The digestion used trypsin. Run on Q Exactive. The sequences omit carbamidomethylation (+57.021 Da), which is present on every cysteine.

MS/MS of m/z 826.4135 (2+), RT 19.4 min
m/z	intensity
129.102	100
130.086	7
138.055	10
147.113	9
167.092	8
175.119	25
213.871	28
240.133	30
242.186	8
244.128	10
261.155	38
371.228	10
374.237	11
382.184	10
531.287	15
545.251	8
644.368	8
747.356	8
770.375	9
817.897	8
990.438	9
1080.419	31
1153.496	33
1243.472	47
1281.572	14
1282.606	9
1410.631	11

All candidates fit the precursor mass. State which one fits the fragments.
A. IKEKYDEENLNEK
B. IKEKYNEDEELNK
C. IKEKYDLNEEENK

Choice B, IKEKYNEDEELNK. b and y ions matched to peaks: 7 for A, 10 for B and 8 for C.

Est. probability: 99%
Matched peaks: 147.113 y1, 261.155 y2, 374.237 y3, 747.356 y6, 990.438 y8, 1153.496 y9, 1281.572 y10, 1410.631 y11, 242.186 b2, 371.228 b3, 129.102 y1-18, 130.086 y1-17, 244.128 y2-17, 644.368 b5-18, 817.897 p-17(2+)